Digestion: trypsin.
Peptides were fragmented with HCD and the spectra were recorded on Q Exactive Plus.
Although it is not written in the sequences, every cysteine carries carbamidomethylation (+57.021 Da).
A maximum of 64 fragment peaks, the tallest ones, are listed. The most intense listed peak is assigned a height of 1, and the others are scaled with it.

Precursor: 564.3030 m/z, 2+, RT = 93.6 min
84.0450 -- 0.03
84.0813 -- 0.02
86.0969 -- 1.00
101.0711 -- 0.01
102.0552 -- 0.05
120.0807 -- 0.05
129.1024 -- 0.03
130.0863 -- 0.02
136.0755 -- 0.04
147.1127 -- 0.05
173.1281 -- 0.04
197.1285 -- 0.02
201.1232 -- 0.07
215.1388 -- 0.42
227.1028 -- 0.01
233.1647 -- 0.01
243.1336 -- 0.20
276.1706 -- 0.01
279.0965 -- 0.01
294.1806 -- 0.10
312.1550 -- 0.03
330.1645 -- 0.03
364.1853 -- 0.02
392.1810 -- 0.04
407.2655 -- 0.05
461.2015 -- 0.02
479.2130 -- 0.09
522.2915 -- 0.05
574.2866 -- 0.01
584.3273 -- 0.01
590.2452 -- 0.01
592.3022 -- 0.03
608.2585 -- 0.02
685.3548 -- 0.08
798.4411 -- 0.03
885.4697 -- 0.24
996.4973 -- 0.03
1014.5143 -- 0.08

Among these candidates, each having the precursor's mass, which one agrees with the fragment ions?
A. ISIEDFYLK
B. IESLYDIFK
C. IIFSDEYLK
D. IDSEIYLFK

Which one? B, IESLYDIFK.

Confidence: confident, 99%
Peak annotations: {"y1": 147.11, "y2": 294.18, "y3": 407.27, "y4": 522.29, "y5": 685.35, "y6": 798.44, "y7": 885.47, "y8": 1014.51, "b2": 243.13, "b3": 330.16, "y1-H2O": 129.10, "y1-NH3": 130.09, "y2-H2O": 276.17, "y8-H2O": 996.50, "b3-H2O": 312.16, "a2": 215.14, "int SL-CO": 173.13, "int SL": 201.12, "int YD": 279.10, "int SLY": 364.19, "int LYD": 392.18, "int SLYD": 479.21, "E-H2O immonium": 84.05, "K-NH3 immonium": 84.08, "L/I immonium": 86.10, "E immonium": 102.06, "F immonium": 120.08, "Y immonium": 136.08}